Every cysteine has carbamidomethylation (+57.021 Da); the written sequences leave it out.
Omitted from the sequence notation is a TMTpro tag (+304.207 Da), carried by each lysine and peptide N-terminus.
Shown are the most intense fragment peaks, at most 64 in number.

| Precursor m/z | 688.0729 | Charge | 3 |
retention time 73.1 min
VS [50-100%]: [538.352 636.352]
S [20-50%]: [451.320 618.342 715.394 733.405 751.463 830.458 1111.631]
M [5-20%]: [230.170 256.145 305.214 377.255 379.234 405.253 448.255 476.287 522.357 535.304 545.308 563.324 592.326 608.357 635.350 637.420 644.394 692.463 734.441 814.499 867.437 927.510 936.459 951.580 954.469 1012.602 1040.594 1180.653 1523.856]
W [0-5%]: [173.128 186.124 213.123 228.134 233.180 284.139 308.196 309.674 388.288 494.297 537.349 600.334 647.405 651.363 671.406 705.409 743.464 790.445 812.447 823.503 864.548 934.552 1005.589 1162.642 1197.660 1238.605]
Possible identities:
* TETPPPLASLNVSK (firm, 99%)
PTMs: only the fixed ones
Explained intensity: 72%
Cleavages seen: 12 of 13
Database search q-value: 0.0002
Protein's organism: Rattus norvegicus
Observed mass: 2061.197 Da
Stretches of unproven order: T1-E2
Annotation: 636.352 -> b3+; 538.352 -> y2+; 618.342 -> b3-H2O+; 751.463 -> y4+; 733.405 -> b4+; 830.458 -> b5+; 451.320 -> y1+; 715.394 -> b4-H2O+; 1111.631 -> b8+; 637.420 -> y3+; 1040.594 -> b7+; 927.510 -> b6+; 1180.653 -> b9-H2O+; 535.304 -> b2+; 379.234 -> int PPLA; 476.287 -> int PPPLA; 608.357 -> a3+; 305.214 -> intact tag; 951.580 -> y6+; 734.441 -> y4-NH3+; 1012.602 -> a7+; 228.134 -> int LN; 864.548 -> y5+; 812.447 -> b5-H2O+; 308.196 -> int PPL; 1005.589 -> y7-NH3+; 934.552 -> y6-NH3+; 705.409 -> a4+

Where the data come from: The sample derives from Rattus norvegicus. Conditions of this sample: material: hippocampus; time: aged (70 weeks old at start); tmt mix: ethanol gavage and water gavage rats; fraction: 8. The digesting enzyme was trypsin. What were the spectra measured on? Q Exactive HF.